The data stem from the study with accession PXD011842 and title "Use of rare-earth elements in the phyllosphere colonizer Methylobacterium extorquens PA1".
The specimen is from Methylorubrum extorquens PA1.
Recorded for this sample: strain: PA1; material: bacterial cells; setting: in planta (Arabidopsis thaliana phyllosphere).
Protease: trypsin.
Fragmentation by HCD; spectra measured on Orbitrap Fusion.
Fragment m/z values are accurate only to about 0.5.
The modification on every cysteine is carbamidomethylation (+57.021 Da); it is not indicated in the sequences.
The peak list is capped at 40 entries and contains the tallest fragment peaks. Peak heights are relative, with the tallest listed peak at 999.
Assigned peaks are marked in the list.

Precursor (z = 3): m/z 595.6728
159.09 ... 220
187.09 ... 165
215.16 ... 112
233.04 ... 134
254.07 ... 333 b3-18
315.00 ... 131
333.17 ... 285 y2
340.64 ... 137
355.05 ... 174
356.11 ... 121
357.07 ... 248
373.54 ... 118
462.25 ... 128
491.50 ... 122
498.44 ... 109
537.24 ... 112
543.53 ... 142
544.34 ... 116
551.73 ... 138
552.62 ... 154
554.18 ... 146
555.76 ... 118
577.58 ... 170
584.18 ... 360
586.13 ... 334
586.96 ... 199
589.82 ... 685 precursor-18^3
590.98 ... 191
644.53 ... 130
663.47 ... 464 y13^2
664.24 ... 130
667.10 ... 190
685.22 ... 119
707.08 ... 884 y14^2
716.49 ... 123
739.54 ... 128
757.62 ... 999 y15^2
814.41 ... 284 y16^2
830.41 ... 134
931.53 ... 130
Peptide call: GTLTSGGRPLAAVTGIWK
Match probability: 90%
PTMs: none | Formula: C80H133N23O23 | Calculated mass: 1783.9945 Da | Mass error: +1.2 ppm | Backbone bonds with an ion: 5 of 17 | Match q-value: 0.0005 | Measured neutral mass: 1783.997 Da | Order taken from the database: G1-T2, G6-I16, W17-K18